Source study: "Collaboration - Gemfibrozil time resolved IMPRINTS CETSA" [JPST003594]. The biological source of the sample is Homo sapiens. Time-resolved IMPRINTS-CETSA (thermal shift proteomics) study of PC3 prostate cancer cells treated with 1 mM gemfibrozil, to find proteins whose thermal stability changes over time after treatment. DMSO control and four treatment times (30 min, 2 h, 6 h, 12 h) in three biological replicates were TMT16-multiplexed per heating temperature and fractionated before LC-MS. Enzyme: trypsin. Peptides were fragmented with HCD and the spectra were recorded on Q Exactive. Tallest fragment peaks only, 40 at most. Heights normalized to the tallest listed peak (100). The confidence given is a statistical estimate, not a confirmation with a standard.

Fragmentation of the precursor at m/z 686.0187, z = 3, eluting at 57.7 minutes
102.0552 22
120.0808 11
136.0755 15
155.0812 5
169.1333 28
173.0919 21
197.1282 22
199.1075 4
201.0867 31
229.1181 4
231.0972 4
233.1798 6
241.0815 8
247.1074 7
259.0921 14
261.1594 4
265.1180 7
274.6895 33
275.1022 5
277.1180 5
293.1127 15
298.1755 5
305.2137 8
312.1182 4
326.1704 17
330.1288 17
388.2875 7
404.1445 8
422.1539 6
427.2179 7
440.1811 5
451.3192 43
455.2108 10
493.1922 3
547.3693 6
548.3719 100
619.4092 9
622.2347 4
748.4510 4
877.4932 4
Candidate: AEEYEFLTPVEEAPK(tmtpro)
How sure: 99%
PTMs: a TMTpro tag on K15; Elemental formula: C88[13C]7H143N17[15N]2O31; Theoretical neutral mass: 2055.0373 Da; Error: -1.5 ppm; Bond coverage: 9 of 14; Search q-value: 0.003; Protein: Rho GDP-dissociation inhibitor 1 (ARHGDIA, P52565); Position in protein: 153-167; Order not shown by the fragments: A1-E2, F6-V10
Ions assigned: 451.3192 = y1, 548.3719 = y2, 274.6895 = y2++, 619.4092 = y3, 748.4510 = y4, 877.4932 = y5, 201.0867 = b2, 330.1288 = b3, 493.1922 = b4, 622.2347 = b5, 312.1182 = b3-H2O, 173.0919 = a2, 169.1333 = PV-CO internal, 197.1282 = PV internal, 199.1075 = TP internal, 229.1181 = VE internal, 231.0972 = EE-CO internal, 241.0815 = EE-H2O internal, 259.0921 = EE internal, 261.1594 = FL internal, 265.1180 = EY-CO internal, 275.1022 = EY-H2O internal, 277.1180 = EF internal, 293.1127 = EY internal, 298.1755 = TPV internal, 326.1704 = PVE internal, 404.1445 = EEY-H2O internal, 422.1539 = EEY internal, 427.2179 = TPVE internal, 440.1811 = YEF internal, 455.2108 = PVEE internal, 102.0552 = immonium E, 120.0808 = immonium F, 136.0755 = immonium Y, 305.2137 = tag ion